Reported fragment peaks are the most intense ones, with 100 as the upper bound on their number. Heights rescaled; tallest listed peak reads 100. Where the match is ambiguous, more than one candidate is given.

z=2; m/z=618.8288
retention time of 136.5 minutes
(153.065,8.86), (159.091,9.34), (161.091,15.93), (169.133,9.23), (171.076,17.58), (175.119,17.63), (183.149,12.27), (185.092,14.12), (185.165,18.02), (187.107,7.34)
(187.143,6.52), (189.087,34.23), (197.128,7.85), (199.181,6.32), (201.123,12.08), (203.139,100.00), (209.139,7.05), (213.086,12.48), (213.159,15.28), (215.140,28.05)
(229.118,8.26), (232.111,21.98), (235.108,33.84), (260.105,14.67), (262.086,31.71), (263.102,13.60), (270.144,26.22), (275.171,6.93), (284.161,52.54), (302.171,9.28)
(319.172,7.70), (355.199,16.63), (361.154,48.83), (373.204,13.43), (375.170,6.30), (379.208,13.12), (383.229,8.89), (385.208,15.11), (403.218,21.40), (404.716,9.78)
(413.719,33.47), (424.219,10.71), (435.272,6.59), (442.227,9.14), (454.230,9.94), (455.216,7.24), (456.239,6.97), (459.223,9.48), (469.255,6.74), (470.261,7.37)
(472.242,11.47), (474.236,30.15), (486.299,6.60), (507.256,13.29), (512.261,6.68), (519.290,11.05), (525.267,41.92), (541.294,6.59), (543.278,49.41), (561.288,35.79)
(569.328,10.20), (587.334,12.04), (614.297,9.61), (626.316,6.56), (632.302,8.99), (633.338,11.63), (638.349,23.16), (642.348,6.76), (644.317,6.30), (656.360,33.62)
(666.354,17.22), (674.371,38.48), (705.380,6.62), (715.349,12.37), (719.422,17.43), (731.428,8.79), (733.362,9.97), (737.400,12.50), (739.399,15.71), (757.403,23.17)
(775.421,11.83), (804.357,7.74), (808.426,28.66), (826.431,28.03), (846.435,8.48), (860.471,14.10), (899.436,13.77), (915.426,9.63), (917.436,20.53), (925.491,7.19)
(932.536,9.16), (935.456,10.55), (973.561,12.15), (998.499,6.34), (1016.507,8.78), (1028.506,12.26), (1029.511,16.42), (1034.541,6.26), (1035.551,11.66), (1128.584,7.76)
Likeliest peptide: STLTSAITC(cam)VLA
Est. probability: 99%
Next best: none close
PTMs: carbamidomethylation on C9
Precursor mass error: -0.1 ppm
Intensity explained: 37%
Bond coverage: 8 of 11
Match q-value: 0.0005
From protein: Elongation factor Tu (tufA, O66429)
Protein positions: 26-37
Species: Aquifex aeolicus
Observed mass: 1235.643 Da
Termini: one end was not made by the enzyme
Residues whose order the peaks leave open: S1-T2, S5-A6, L11-A12
Ions assigned: 203.139 -> y_2, 284.161 -> b_3-H2O, 543.278 -> b_6-H2O, 361.154 -> int(TC(cam)V), 674.371 -> b_7, 561.288 -> b_6, 189.087 -> b_2, 656.360 -> b_7-H2O, 474.236 -> int(ITC(cam)V), 757.403 -> b_8-H2O, 403.218 -> b_4, 917.436 -> b_9-H2O, 171.076 -> b_2-H2O, 161.091 -> a_2, 385.208 -> b_4-H2O, 775.421 -> b_8, 472.242 -> b_5-H2O, 935.456 -> b_9, 302.171 -> b_3, 1016.507 -> b_10-H2O, 375.170 -> int(ITC(cam))

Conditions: The analysed material came from Aquifex aeolicus. Sample conditions: strain: VF5; material: cells; medium: SME mineral medium with thiosulfate under H2/CO2; time: late exponential phase; extract: total protein extract (5% SDS), S-Trap digestion. Proteins were subjected to digestion with trypsin. Setup: Q Exactive, HCD.